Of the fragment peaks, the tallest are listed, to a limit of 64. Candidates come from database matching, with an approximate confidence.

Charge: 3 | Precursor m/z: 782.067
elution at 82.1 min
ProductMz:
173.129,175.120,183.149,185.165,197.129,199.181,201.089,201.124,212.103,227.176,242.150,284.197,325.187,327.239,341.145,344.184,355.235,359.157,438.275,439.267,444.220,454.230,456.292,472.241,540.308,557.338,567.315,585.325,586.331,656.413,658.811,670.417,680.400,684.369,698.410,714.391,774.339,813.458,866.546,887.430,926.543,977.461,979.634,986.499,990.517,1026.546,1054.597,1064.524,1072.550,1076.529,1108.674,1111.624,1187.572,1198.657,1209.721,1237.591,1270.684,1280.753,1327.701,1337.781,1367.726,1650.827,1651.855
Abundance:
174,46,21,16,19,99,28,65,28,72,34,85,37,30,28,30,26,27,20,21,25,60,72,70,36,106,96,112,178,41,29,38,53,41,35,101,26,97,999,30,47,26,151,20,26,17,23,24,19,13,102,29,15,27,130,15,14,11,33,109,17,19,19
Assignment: TVQEVHPGEPPFDLELFYVK (0.90)
Modifications: none
Formula: C111H162N24O32
Theoretical neutral mass: 2343.1787 Da
Bond coverage: 5 of 19
Protein: Chromodomain-helicase-DNA-binding protein 6 (Chd6, A3KFM7)
Location: 301-320
Order not shown by the fragments: T1-V2, Q3-H6, P7-E9, P11-F12, D13-K20
Identified fragments:
mz,ion
1026.546,y(8)
1270.684,y(10)
1367.726,y(11)
684.369,y(11)²⁺
1650.827,y(14)
1072.550,y(18)²⁺
201.124,b(2)
977.461,b(9)
173.129,a(2)
Apparently also in the isolation window: LLGATELPIVTPALR (2+, m/z 782.48): y(1) 175.120, b(2) 227.176, b(3) 284.197, b(4) 355.235, y(4) 456.292, y(5) 557.338, b(6) 585.325, y(6) 656.413, b(7) 698.410, y(8) 866.546, y(9) 979.634, y(10) 1108.674, y(11) 1209.721, y(12) 1280.753, y(13) 1337.781

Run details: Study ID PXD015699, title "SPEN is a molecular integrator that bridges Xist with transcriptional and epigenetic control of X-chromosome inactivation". The analysed material came from Mus musculus. Digest: trypsin. Precursors were fragmented using HCD; instrument: Q Exactive HF-X.